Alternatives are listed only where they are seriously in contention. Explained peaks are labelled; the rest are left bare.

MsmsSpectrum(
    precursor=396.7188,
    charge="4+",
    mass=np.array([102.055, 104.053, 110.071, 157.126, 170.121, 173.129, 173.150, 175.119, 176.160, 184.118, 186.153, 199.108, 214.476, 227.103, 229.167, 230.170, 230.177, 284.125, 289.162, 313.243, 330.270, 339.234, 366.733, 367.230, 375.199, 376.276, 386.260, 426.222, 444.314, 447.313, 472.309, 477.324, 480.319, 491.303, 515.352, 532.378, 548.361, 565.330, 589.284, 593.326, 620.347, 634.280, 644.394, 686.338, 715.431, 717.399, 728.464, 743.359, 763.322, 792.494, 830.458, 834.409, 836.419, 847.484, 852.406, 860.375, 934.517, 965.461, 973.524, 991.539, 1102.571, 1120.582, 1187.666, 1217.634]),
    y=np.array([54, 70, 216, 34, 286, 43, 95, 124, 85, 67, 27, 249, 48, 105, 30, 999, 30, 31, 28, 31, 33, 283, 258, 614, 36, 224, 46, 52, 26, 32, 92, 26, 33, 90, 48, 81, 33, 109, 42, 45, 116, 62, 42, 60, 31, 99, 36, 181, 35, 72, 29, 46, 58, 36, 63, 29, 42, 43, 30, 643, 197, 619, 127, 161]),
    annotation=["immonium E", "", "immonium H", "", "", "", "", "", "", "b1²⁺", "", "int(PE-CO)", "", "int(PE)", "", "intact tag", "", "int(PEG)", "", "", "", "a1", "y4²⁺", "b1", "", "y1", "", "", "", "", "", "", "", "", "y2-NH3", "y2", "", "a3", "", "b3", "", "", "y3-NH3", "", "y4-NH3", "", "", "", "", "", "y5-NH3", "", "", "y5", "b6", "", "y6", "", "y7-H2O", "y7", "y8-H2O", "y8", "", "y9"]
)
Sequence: [TMT6plex]-HPEGSDAERK[TMT6plex]
Probability: 0.99
Competing matches: none close
Molecular formula: C61[13C]8H112N18[15N]2O22 | Calculated mass: 1582.8469 Da | Precursor mass error: -0.5 ppm | Backbone bonds with an ion: 8 of 9 | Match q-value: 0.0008 | From protein: Protein-glutamine gamma-glutamyltransferase K (TGM1, P22735) | Location: 546-555 | Precursor neutral mass: 1582.846 Da | Order taken from the database: A7-E8

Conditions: Sample from Homo sapiens. Sample details: material: esophageal biopsy; multiplexed: Barrett's esophagus, paired adjacent normal and non-Barrett's control biopsies. Proteins were cut into peptides with trypsin. Data were collected on Q Exactive HF-X. Fragment m/z values are singly charged equivalents where a charge could be assigned, and as recorded otherwise.